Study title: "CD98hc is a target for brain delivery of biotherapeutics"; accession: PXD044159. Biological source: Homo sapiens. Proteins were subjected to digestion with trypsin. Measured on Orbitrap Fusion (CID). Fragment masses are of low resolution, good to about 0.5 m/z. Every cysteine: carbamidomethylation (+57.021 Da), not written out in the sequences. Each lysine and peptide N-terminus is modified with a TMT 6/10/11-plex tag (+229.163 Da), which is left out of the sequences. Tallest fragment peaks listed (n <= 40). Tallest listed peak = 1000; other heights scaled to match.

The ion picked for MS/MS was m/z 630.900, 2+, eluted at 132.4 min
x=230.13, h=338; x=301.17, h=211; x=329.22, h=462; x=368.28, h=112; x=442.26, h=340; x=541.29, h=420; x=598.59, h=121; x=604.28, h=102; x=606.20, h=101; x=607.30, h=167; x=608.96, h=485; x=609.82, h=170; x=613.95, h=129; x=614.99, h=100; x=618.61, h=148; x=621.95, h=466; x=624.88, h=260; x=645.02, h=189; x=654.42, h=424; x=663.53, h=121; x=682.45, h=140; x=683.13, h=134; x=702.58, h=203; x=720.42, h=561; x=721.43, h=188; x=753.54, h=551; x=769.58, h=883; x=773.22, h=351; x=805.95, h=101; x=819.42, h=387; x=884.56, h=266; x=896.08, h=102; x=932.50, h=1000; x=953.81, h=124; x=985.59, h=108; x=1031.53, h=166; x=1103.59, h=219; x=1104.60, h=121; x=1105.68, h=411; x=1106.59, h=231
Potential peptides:
1. VLVIVMTTR, 99%
Calculated mass: 1259.7838 Da; Bond coverage: 7 of 8; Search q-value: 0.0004; Precursor neutral mass: 1259.785 Da; Stretches of unproven order: T8-R9
Fragment matches:
* 301.17 = a1
* 329.22 = b1
* 442.26 = b2
* 541.29 = b3
* 607.30 = y5
* 621.95 = precursor-H2O++
* 654.42 = b4
* 720.42 = y6
* 721.43 = y6 iso1
* 753.54 = b5
* 819.42 = y7
* 884.56 = b6
* 932.50 = y8
* 985.59 = b7